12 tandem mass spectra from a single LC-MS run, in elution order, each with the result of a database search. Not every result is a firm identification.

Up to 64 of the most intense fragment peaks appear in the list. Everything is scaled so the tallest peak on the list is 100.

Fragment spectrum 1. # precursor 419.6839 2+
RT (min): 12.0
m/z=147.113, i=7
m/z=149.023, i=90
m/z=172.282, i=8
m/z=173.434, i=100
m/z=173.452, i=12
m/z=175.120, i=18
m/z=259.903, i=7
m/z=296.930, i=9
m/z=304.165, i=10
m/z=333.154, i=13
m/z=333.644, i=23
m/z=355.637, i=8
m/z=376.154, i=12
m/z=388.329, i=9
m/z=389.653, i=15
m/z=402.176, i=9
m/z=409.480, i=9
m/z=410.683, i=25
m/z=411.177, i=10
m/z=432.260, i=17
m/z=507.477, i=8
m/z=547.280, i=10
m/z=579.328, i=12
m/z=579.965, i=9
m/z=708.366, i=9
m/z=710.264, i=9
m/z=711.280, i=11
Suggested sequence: unidentified

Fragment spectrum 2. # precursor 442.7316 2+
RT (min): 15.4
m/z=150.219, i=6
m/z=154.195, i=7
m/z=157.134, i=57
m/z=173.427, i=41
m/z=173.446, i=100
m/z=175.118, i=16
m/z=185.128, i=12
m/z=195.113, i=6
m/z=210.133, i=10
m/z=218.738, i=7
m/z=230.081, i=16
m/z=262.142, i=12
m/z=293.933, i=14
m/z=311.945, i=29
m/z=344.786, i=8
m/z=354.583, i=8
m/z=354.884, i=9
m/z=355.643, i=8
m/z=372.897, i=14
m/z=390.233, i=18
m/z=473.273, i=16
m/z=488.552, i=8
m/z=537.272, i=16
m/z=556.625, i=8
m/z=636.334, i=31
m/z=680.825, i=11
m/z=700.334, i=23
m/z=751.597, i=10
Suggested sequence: ALYM[+15.9949]KDK
Posterior probability: 80%
Alternatives: another sequence or form - 20%
Annotated peaks: 262.142 = y2+; 390.233 = y3+; 537.272 = y4+; 700.334 = y5+; 185.128 = b2+; 473.273 = y4-CH4SO+; 636.334 = y5-CH4SO+; 157.134 = a2+

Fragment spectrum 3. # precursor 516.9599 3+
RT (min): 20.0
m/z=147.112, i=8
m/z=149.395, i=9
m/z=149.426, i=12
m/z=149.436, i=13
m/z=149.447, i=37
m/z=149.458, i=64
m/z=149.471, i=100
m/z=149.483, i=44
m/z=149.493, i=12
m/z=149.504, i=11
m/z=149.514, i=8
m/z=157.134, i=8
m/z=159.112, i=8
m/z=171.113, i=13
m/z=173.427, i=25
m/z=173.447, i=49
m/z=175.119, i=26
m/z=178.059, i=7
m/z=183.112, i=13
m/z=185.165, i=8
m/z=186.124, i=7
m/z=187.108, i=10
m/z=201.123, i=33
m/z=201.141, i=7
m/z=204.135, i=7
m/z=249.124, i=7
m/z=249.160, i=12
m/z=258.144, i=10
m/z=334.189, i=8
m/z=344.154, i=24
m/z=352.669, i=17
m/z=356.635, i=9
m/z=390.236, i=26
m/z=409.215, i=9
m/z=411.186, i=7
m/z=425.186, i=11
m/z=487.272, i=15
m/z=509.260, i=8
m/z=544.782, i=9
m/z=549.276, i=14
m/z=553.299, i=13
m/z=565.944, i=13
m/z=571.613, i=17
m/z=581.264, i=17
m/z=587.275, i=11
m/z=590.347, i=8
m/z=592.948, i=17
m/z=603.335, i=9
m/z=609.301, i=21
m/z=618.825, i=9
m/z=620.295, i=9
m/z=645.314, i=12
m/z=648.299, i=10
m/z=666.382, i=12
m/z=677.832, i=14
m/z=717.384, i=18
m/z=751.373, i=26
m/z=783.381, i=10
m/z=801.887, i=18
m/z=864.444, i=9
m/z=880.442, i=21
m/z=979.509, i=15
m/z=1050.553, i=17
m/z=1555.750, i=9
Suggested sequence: KALSVAVYNHYKR
Posterior probability: 90%
Chemical formula: C71H113N21O18 | Bonds covered: 7 of 12
Annotated peaks: 175.119 = y1+; 603.335 = y4+; 717.384 = y5+; 880.442 = y6+; 979.509 = y7+; 1050.553 = y8+; 618.825 = y10++; 183.112 = b2-NH3+

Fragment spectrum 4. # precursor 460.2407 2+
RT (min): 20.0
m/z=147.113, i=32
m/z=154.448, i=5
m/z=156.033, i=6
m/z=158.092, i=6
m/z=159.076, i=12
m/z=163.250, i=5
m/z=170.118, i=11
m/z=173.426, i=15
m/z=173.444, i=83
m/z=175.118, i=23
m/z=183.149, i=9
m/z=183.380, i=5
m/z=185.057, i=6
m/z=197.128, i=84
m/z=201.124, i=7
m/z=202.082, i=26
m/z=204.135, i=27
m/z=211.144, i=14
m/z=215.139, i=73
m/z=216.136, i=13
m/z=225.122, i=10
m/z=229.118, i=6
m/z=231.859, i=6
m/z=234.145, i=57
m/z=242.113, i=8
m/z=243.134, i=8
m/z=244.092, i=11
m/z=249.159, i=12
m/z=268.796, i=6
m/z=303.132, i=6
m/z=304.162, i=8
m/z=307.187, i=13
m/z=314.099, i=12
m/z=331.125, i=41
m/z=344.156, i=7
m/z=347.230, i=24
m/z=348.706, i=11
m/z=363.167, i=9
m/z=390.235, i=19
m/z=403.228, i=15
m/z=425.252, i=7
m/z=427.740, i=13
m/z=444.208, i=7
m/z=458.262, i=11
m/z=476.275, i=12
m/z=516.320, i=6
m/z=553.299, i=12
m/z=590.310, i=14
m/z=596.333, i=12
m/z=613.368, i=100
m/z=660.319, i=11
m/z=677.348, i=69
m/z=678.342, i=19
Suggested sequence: EISNELSK
Posterior probability: 95%
Chemical formula: C38H66N10O16 | Bonds covered: 6 of 7
Annotated peaks: 147.113 = y1+; 234.145 = y2+; 347.230 = y3+; 476.275 = y4+; 590.310 = y5+; 677.348 = y6+; 243.134 = b2+; 444.208 = b4+; 216.136 = y2-H2O+; 458.262 = y4-H2O+; 660.319 = y6-NH3+; 225.122 = b2-H2O+; 215.139 = a2+; 331.125 = internal-SNE

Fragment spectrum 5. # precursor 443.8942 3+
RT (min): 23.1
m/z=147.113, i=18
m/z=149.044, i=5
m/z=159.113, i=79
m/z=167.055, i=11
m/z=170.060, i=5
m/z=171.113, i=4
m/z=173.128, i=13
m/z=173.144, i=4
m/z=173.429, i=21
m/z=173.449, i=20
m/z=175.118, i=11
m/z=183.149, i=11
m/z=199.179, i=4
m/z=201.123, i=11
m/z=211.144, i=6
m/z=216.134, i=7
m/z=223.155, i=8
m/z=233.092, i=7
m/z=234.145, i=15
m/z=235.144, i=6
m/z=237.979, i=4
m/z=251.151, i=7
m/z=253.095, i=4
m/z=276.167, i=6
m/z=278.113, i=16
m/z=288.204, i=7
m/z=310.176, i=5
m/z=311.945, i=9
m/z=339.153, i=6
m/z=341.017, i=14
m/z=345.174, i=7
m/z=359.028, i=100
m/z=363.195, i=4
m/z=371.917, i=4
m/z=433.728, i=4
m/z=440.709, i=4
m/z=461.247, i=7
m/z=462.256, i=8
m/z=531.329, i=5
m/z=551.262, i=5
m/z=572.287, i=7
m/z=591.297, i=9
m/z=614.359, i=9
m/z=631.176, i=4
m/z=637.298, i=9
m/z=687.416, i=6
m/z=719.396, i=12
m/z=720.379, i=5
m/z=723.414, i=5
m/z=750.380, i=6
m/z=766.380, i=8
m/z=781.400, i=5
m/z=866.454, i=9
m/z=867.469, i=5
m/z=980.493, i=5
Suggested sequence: SVYNFKEVESK
Posterior probability: 99%
Chemical formula: C60H92N14O20 | Bonds covered: 7 of 10
Annotated peaks: 147.113 = y1+; 234.145 = y2+; 462.256 = y4+; 591.297 = y5+; 719.396 = y6+; 866.454 = y7+; 572.287 = y9++; 216.134 = y2-H2O+; 345.174 = y3-H2O+; 159.113 = a2+

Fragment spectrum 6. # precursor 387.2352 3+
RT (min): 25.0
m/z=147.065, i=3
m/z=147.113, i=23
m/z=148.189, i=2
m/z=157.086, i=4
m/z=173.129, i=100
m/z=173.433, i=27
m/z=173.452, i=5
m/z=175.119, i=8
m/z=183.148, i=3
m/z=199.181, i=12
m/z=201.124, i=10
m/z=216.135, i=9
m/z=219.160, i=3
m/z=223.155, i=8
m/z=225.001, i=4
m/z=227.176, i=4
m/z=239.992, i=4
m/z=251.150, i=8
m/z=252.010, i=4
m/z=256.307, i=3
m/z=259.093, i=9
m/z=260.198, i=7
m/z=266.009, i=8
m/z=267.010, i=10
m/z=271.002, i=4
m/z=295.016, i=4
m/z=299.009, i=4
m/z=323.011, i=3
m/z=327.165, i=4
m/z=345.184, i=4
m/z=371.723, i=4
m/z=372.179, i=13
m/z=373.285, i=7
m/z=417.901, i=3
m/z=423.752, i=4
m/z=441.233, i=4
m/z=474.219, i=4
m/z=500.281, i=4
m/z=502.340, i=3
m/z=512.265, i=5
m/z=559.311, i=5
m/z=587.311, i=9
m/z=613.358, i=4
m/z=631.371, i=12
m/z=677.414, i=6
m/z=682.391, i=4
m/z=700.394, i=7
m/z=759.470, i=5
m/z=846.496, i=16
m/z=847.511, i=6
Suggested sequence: SLISKEELIK
Posterior probability: 95%
Chemical formula: C52H94N12O17 | Bonds covered: 7 of 9
Annotated peaks: 147.113 = y1+; 260.198 = y2+; 373.285 = y3+; 631.371 = y5+; 759.470 = y6+; 846.496 = y7+; 423.752 = y7++; 201.124 = b2+; 613.358 = y5-H2O+; 371.723 = y6-NH3++; 173.129 = a2+; 199.181 = internal-LI-CO; 216.135 = internal-SK; 227.176 = internal-LI; 259.093 = internal-EE; 372.179 = internal-EEL; 474.219 = internal-SKEE

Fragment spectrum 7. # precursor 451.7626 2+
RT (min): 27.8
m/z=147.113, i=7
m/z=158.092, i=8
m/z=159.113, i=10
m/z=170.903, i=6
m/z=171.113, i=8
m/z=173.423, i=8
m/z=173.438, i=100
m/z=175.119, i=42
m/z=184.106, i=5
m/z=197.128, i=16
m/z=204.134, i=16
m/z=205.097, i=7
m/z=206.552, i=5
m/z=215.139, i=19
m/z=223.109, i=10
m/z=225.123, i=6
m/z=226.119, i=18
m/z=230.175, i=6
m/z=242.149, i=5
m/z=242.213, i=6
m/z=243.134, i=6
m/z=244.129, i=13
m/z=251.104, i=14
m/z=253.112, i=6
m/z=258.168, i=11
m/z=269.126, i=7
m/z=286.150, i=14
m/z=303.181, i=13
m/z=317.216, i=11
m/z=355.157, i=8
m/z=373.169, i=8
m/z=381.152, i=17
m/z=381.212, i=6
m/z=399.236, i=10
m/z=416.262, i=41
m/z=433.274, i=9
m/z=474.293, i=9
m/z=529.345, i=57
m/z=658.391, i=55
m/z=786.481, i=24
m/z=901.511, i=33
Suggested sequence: MIELIQR
Posterior probability: 95%
Chemical formula: C39H71N11O11S | Bonds covered: 5 of 6
Annotated peaks: 175.119 = y1+; 303.181 = y2+; 416.262 = y3+; 529.345 = y4+; 658.391 = y5+; 158.092 = y1-NH3+; 286.150 = y2-NH3+; 399.236 = y3-NH3+

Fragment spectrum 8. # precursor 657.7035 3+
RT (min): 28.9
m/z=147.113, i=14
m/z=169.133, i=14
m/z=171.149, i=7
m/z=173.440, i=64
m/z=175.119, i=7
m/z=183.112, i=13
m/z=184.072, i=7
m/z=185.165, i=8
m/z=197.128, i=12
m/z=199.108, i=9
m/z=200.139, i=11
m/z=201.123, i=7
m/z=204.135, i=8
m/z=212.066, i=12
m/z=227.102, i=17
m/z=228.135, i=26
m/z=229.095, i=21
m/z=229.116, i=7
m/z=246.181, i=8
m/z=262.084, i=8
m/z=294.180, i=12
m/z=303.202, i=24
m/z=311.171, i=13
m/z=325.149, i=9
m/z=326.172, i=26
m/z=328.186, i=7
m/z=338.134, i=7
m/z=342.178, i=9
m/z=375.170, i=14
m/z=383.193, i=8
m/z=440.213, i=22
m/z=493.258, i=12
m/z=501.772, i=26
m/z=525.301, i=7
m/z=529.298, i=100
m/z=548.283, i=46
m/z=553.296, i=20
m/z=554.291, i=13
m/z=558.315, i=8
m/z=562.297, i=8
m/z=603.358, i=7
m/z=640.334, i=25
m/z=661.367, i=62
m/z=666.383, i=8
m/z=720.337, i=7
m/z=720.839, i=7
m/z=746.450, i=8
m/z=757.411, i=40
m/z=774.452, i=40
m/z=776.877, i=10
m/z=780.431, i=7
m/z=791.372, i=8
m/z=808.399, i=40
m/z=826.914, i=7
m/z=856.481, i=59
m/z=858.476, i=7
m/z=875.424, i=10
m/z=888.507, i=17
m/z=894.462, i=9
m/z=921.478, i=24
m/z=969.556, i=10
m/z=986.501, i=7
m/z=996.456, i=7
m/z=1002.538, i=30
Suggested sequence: unassigned

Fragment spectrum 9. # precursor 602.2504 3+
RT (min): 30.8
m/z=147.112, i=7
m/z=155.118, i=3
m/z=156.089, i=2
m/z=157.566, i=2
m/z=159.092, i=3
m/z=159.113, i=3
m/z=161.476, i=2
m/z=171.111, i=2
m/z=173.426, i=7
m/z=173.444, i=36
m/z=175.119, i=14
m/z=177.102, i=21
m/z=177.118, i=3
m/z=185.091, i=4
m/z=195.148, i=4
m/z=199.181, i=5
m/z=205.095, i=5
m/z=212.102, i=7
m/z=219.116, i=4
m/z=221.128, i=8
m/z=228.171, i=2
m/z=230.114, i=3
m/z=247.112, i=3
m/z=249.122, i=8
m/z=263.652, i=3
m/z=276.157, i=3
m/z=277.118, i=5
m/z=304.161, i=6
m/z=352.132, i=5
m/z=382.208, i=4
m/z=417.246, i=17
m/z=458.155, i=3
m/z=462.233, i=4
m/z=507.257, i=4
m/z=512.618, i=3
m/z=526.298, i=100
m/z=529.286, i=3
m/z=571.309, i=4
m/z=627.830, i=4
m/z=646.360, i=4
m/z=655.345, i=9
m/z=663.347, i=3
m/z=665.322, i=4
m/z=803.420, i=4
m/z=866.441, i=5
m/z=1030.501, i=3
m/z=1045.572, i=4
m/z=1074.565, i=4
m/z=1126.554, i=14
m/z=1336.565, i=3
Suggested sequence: none found
A peptide near this m/z would explain some peaks: GFM[+15.9949]VVKPYGYALWEK, charge 3, m/z 601.98; its peaks: 147.112 = y1+; 205.095 = b2+; 276.157 = y2+; 352.132 = b3+; 462.233 = y3+; 646.360 = y5+; 866.441 = y7+; 1126.554 = y9+

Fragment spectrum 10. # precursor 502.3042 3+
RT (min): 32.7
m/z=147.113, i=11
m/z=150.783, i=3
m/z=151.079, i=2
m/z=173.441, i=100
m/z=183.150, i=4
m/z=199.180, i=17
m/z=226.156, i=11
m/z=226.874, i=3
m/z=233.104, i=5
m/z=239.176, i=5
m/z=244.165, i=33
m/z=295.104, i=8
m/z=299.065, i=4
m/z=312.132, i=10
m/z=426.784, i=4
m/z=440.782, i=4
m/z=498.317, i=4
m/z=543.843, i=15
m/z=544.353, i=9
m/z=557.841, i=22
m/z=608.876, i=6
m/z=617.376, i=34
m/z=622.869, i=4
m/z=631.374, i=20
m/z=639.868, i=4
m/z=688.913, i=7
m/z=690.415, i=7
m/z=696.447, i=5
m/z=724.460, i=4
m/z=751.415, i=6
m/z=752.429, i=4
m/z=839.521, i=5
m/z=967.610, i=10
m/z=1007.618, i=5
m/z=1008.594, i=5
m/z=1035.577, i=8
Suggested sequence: unidentified

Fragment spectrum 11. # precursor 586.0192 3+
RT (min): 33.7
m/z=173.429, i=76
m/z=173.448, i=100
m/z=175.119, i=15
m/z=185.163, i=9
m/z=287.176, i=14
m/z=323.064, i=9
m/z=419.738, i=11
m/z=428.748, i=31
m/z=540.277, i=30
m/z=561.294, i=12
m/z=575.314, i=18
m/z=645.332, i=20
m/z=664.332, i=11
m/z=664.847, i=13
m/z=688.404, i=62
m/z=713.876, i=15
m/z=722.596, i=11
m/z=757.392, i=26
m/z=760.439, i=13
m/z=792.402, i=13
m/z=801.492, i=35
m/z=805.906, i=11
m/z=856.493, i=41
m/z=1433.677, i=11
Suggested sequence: KADLFLIVPASANVIGK
Posterior probability: 90%
Chemical formula: C82H138N20O22 | Bonds covered: 4 of 16
Annotated peaks: 856.493 = y9+; 428.748 = y9++; 575.314 = b5+; 688.404 = b6+; 801.492 = b7+; 419.738 = y9-H2O++; 287.176 = a3+; 540.277 = internal-PASANV

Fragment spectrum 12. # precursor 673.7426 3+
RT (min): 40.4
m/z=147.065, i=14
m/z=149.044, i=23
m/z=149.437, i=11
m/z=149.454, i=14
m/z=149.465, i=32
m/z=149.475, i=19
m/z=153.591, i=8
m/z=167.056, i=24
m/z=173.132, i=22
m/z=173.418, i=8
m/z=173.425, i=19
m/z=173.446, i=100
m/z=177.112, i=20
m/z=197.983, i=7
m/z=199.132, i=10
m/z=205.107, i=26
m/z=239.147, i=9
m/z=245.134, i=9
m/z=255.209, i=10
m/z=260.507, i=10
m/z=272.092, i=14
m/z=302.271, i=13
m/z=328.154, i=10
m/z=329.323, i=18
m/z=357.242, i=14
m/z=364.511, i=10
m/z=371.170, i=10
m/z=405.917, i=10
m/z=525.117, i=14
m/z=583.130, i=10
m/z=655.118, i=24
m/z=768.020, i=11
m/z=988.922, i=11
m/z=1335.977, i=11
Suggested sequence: no peptide assigned

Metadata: Sample organism: Clostridioides difficile 630. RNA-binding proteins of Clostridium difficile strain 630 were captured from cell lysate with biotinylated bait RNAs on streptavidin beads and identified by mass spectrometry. Bait RNAs coupled to adaptor-biotin streptavidin Dynabeads M-270; lysate applied, washed, eluted with LDS sample buffer; LC-MS/MS on Orbitrap Fusion. Sample conditions: strain: 630; material: cell lysate; extract: RNA-bait pull-down eluate (streptavidin beads). Protease used: trypsin. Acquisition: HCD on Orbitrap Fusion.